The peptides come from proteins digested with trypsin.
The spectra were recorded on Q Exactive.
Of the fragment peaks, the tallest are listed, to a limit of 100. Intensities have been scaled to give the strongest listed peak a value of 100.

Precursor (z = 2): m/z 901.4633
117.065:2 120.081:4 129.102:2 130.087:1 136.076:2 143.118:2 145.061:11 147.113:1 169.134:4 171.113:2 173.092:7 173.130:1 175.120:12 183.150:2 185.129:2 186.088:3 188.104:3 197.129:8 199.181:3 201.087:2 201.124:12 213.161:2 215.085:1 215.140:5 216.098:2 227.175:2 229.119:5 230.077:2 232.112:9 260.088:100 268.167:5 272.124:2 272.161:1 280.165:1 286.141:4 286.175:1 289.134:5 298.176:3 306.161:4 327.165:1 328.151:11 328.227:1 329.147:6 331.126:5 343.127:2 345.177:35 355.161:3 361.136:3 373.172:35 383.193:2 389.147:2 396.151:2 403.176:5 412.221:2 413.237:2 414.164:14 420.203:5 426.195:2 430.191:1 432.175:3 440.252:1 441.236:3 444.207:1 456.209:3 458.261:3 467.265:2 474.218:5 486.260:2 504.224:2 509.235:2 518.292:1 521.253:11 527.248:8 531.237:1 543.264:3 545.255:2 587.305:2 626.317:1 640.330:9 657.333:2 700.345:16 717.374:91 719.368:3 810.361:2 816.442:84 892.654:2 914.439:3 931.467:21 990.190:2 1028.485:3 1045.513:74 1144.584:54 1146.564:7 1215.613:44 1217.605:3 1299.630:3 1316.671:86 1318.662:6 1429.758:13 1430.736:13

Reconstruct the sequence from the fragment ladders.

The neutral mass of the precursor (m/z 901.4633, 2+) is 1800.912 Da.

In the y series, reading runs from the C-terminus and begins at water plus a proton (19.018):
y1 175.120: +156.102 = R
y2 306.161: +131.041 = M
y3 420.203: +114.042 = N
y4 521.253: +101.050 = T
y6 717.374: +196.121 = a gap consistent with P + V
y7 816.442: +99.068 = V
y8 931.467: +115.025 = D
y9 1045.513: +114.046 = N
y10 1144.584: +99.071 = V
y11 1215.613: +71.029 = A
y12 1316.671: +101.058 = T
y13 1429.758: +113.087 = L/I
Taking the last y ion from MH+ leaves 372.16 = a gap consistent with W + W

b ions: N-terminus first, starting mass one proton (1.007):
b2 145.061: +144.054 = a gap consistent with G + S
b3 260.088: +115.027 = D
b4 373.172: +113.084 = L/I
b5 486.260: +113.088 = L/I
b6 587.305: +101.045 = T

So far the sequence reads [144.054]DLLTAVNDV[196.121]TNMR, with masses in place of the unread parts. L is written for L/I.

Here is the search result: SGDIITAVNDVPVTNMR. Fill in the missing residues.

144.054: SG, 144.053 by calculation
196.121: PV, 196.121 by calculation
Total: 1800.904 Da calculated, 1800.912 Da from the precursor.

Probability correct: 99%
Fragment matches:
260.088	b3+
717.374	y6+
1316.671	y12+
816.442	y7+
1045.513	y9+
1144.584	y10+
1215.613	y11+
345.177	a4+
373.172	b4+
931.467	y8+
700.345	y6-NH3+
1429.758	y13+
201.124	VT internal
175.120	y1+
521.253	y4+
145.061	b2+
640.330	b7-H2O+
197.129	VP internal
173.092	TA internal
329.147	VND internal
268.167	ITA-H2O internal
215.140	IT internal
420.203	y3+
403.176	y3-NH3+
229.119	DI internal
289.134	y2-NH3+
169.134	VP-CO internal
286.141	GDI internal
306.161	y2+
199.181	II-CO internal
355.161	b4-H2O+
458.261	a5+
1299.630	y12-NH3+
543.264	PVTNM internal
188.104	TN-CO internal
1028.485	y9-NH3+
914.439	y8-NH3+
298.176	PVT internal
504.224	y4-NH3+
216.098	TN internal
227.175	II internal
230.077	ND internal
486.260	b5+
117.065	a2+
587.305	b6+
143.118	AV-CO internal
412.221	PVTN internal
171.113	AV internal
328.227	IIT internal
286.175	ITA internal
173.130	VT-CO internal
280.165	PVT-H2O internal
272.161	TAV internal